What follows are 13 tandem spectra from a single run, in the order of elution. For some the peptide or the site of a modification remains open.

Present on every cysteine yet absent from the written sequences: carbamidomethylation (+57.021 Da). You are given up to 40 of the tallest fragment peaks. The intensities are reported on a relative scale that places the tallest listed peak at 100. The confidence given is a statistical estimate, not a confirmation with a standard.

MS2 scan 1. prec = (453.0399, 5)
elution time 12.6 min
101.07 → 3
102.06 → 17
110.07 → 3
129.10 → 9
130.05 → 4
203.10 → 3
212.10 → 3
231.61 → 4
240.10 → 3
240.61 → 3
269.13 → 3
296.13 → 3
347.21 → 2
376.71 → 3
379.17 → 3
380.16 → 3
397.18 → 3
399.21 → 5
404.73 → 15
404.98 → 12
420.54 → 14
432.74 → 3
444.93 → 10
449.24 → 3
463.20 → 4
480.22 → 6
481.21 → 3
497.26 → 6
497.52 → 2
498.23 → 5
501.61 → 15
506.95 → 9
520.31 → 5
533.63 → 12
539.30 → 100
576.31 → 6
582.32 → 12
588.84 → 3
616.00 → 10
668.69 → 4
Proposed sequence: QGAGTTEPADRHPNRKARGQL isolated at M+1 0.90
Labelled peaks:
101.07 a1+
102.06 imm(E)
110.07 imm(H)
203.10 int TT
212.10 int PN
240.10 b3-NH3+
296.13 b4-H2O+
347.21 y9+++
397.18 b5-H2O+
444.93 y11+++
449.24 precursor-H2O^5
498.23 b6-H2O+
506.95 y13+++
520.31 y9++
539.30 y14+++
582.32 y15+++
588.84 y10++
616.00 y16+++
668.69 y18+++

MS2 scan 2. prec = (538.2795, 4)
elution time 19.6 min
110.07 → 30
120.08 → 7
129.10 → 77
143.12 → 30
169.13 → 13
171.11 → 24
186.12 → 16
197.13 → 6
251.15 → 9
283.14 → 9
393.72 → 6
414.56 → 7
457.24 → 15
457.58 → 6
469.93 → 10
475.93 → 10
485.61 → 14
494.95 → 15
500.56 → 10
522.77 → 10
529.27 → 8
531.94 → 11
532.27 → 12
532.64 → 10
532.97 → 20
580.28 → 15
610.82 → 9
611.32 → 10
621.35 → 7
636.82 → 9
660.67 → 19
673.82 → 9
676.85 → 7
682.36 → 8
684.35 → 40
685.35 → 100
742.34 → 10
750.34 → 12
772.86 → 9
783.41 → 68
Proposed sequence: VADNGKPVPLDEESHKRKM 0.99
Labelled peaks:
110.07 imm(H)
143.12 a2+
169.13 int PV-CO
171.11 b2+
186.12 int GK
197.13 int PV
393.72 y6++
522.77 y8++
580.28 y9++
636.82 y10++
660.67 y17+++
682.36 b7+
684.35 y18+++
685.35 y11++
783.41 y13++

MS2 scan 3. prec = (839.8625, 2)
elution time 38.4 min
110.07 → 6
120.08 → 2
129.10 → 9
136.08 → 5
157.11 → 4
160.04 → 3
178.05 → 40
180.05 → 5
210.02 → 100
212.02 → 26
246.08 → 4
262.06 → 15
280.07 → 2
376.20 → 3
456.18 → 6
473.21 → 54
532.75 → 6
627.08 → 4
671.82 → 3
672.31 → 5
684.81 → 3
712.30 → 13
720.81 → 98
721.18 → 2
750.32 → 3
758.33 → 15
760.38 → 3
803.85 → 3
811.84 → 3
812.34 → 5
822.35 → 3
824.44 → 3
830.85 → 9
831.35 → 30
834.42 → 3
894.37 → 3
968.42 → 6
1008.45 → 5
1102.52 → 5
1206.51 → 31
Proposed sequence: RGGSDGYGSGR[+14.0157]GFGDGY 0.40
Labelled peaks:
120.08 imm(F)
136.08 imm(Y)
456.18 b5-NH3+
473.21 b5+
532.75 b11++
712.30 b15-NH3++
720.81 b15++
750.32 b8+
830.85 precursor-H2O++
831.35 precursor-NH3++
894.37 b10+
968.42 y10-H2O+
1206.51 y12+

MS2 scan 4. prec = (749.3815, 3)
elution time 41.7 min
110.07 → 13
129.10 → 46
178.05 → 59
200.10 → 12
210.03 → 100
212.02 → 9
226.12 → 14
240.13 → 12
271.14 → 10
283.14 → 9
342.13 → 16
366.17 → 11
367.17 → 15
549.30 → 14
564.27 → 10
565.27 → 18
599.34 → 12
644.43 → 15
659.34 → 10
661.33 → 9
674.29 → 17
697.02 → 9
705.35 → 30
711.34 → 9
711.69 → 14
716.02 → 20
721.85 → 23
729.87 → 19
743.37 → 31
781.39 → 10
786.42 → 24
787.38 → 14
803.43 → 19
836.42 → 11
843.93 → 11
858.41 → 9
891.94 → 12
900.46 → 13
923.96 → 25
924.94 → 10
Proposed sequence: VGNKCDLPSRTVDTKQAQDL isolated at M+1 0.90
Labelled peaks:
129.10 a2+
271.14 b3+
564.27 b10++
674.29 b6+
697.02 y18+++
716.02 y19+++
721.85 b13++
729.87 y13++
743.37 precursor-NH3+++
786.42 y14++
787.38 b7+
803.43 y7+
836.42 b15++
843.93 y15++
891.94 b16-NH3++
900.46 b16++
923.96 y16++

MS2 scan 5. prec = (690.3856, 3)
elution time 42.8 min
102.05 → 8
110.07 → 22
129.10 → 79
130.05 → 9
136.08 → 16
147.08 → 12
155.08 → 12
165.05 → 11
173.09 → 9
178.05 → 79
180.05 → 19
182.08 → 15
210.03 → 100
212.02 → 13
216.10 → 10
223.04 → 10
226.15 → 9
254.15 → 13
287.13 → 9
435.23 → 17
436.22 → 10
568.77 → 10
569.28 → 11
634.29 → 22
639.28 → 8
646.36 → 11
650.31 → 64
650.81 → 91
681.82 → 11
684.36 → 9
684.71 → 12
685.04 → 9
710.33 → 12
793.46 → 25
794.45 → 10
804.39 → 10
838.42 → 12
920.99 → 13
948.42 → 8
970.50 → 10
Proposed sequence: KVQTVSPREPASKVTEQAL isolated at M+1 0.60
Labelled peaks:
102.05 imm(E)
920.99 y17++

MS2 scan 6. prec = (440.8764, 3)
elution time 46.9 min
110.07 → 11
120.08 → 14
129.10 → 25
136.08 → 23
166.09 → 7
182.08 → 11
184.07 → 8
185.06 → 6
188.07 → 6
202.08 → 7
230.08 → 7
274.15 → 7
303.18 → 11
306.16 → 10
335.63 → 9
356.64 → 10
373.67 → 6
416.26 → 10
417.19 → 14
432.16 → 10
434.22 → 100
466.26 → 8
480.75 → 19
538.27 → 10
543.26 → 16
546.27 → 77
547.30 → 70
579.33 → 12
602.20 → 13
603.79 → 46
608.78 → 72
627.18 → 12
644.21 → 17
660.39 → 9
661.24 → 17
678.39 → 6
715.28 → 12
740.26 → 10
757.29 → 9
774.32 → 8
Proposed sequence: NDCRDIIQRM 0.99
Labelled peaks:
202.08 a2+
230.08 b2+
274.15 y4++
306.16 y2+
417.19 y3-NH3+
432.16 int DCR
434.22 y3+
466.26 y7++
546.27 y8++
547.30 y4+
603.79 y9++
644.21 b5-NH3+
660.39 y5+
661.24 b5+
757.29 b6-NH3+
774.32 b6+

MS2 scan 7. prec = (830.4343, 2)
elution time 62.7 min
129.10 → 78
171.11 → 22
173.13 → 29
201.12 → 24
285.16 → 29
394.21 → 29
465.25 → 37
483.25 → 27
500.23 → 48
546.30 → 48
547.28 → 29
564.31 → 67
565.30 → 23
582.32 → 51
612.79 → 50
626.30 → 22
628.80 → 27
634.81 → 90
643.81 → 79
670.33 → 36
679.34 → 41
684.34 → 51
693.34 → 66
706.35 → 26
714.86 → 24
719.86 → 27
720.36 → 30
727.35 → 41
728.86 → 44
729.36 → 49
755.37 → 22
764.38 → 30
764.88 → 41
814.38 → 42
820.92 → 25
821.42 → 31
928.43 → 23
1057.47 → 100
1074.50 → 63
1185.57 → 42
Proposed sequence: RPMDNLSGGEKTVAAL isolated at M+1 0.99
Labelled peaks:
171.11 int VA
173.13 int LS-CO
201.12 int LS
500.23 b4+
634.81 b12-H2O++
643.81 b12++
684.34 b13-H2O++
693.34 b13++
719.86 b14-H2O++
720.36 b14-H2O++ M+1
727.35 b6+
728.86 b14++
729.36 b14++ M+1
755.37 b15-H2O++
764.38 b15++
764.88 b15++ M+1
814.38 b7+
820.92 precursor-H2O++
821.42 precursor-NH3++
928.43 b9+
1057.47 b10+
1185.57 b11+

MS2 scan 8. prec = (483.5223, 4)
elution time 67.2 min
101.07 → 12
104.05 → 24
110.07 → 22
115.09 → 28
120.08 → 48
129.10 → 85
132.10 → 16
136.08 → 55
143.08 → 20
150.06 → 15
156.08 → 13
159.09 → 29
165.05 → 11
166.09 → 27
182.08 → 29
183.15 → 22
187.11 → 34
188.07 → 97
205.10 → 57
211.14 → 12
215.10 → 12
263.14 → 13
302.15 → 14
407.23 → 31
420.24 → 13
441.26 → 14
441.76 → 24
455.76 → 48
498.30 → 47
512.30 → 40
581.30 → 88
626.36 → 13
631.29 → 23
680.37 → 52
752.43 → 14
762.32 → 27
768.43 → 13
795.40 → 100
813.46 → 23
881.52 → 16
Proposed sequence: AAKNKTGAAPIIDVVRSGY 0.90
Labelled peaks:
115.09 a2+
136.08 imm(Y)
143.08 b2+
182.08 y1+
183.15 int PI-CO
187.11 int DV-CO
211.14 int PI
215.10 int DV
407.23 b9++
455.76 b10++
512.30 b11++
581.30 y5+
626.36 b13++
680.37 y6+
795.40 y7+
813.46 b9+

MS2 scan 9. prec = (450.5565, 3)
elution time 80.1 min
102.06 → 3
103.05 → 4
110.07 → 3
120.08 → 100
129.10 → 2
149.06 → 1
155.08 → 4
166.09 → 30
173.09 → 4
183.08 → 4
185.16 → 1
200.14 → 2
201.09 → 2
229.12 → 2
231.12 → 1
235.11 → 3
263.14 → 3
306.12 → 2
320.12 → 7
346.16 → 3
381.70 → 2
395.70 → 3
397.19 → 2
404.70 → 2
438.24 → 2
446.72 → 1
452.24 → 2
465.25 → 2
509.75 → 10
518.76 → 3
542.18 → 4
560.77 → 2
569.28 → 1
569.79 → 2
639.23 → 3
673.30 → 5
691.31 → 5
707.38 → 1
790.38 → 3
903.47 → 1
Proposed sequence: EAENKHVIDFF isolated at M+1 0.90
Labelled peaks:
102.06 a1+
110.07 imm(H)
120.08 imm(F)
166.09 y1+
173.09 a2+
183.08 b2-H2O+
201.09 b2+
229.12 int ID
346.16 b6-H2O++
395.70 b7-H2O++
404.70 b7++
452.24 b8-H2O++
465.25 int HVID
509.75 b9-H2O++
518.76 b9++
691.31 b6-H2O+
790.38 b7-H2O+
903.47 b8-H2O+

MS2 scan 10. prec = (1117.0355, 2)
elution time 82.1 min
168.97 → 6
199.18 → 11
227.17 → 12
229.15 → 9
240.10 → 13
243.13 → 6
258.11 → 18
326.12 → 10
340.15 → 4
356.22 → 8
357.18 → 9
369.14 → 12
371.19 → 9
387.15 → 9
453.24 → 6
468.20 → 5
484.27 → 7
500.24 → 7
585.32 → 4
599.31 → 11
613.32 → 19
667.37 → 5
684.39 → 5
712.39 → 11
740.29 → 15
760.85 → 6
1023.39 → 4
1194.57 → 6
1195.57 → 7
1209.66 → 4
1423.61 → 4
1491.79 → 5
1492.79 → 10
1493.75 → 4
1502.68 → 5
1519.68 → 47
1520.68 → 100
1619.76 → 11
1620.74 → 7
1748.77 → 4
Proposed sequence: LLEQEVPGSRVGPEPTTDCF isolated at M+2 0.90
Labelled peaks:
199.18 a2+
227.17 b2+
326.12 y2+
356.22 b3+
357.18 int QEV
369.14 int EQE-H2O
371.19 int LEQ
387.15 int EQE
484.27 b4+
500.24 int LEQE
585.32 a5+
613.32 b5+
684.39 a6+
712.39 b6+
740.29 y6+
1491.79 b14+
1492.79 b14+ M+1
1519.68 y14+
1520.68 y14+ M+1

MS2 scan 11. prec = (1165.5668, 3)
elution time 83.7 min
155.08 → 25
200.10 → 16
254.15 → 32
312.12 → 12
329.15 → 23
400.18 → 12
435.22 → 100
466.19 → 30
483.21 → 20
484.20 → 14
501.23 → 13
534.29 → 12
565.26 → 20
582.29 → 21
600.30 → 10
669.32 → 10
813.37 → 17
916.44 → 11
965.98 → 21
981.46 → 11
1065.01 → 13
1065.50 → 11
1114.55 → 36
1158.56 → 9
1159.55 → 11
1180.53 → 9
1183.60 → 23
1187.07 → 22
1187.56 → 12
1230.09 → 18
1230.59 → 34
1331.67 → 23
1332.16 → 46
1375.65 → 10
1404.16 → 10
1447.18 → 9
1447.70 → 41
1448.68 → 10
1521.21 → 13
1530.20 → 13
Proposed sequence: QAEATVSGSPEAPGTN[+0.9840]VVSEPREEGSAHLAVPGVY isolated at M+1 0.90
Labelled peaks:
155.08 int PG
200.10 b2+
254.15 int VPG
312.12 b3-NH3+
329.15 b3+
400.18 b4+
435.22 y4+
483.21 b5-H2O+
484.20 b5-NH3+
501.23 b5+
534.29 y5+
582.29 b6-H2O+
600.30 b6+
669.32 b7-H2O+
813.37 b9-H2O+
1159.55 precursor-NH3+++
1183.60 y23++
1332.16 y26++
1375.65 y27++
1404.16 y28++
1447.70 y29++
1521.21 b31-H2O++
1530.20 b31++

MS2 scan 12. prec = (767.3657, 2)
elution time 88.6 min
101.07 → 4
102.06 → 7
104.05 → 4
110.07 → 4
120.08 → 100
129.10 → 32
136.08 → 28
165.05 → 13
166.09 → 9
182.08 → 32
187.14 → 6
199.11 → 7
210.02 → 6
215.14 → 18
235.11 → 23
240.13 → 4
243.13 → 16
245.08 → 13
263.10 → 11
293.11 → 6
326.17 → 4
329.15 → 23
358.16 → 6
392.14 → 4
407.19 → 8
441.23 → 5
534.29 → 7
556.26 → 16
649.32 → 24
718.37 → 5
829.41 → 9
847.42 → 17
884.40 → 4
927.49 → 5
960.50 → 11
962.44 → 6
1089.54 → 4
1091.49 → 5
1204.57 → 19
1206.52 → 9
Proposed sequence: IEKYDPTIEDFY isolated at M+1 0.99
Labelled peaks:
102.06 imm(E)
120.08 imm(F)
136.08 imm(Y)
182.08 y1+
199.11 int PT
215.14 a2+
235.11 int DF-CO
243.13 b2+
245.08 int ED
263.10 int DF
329.15 y2+
358.16 int IED
392.14 int EDF
407.19 int KYD
441.23 int PTIE
534.29 b4+
556.26 int PTIED
649.32 b5+
829.41 b7-H2O+
847.42 b7+
884.40 y7+
960.50 b8+
1089.54 b9+
1204.57 b10+

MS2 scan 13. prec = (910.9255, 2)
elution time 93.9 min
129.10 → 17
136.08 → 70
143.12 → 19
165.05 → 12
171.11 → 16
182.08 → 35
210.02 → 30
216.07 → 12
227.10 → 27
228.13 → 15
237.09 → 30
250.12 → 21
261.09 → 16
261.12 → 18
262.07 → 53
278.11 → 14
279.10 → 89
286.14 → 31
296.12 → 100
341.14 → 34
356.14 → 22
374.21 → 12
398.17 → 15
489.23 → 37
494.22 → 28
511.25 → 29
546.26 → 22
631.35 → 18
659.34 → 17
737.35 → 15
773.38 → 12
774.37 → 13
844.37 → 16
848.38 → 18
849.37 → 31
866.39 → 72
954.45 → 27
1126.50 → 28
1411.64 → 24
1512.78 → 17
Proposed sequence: LGPENPEEPYLDGINY isolated at M+1 0.99
Labelled peaks:
136.08 imm(Y)
143.12 a2+
171.11 b2+
182.08 y1+
227.10 int PE
228.13 int IN
261.12 int PY
278.11 y2-H2O+
279.10 y2-NH3+
286.14 int LDG
296.12 y2+
341.14 int PEN
356.14 int PEE
398.17 int GPEN
489.23 int PYLD
494.22 b5-NH3+
511.25 b5+
546.26 int PYLDG
659.34 int PYLDGI
737.35 b7+
848.38 b8-H2O+
849.37 b8-NH3+
866.39 b8+
954.45 y8+
1126.50 b10+
1411.64 b13+

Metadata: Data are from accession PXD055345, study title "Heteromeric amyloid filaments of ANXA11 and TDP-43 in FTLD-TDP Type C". The sample is from Homo sapiens. Conditions of this sample: material: prefrontal cortex, sarkosyl-insoluble filament extract; clinical group: FTLD-TDP type C; extract: sarkosyl-insoluble, chymotrypsin digest; fraction: 2. Digestion: chymotrypsin. Instrument: Q Exactive Plus (fragmentation by HCD).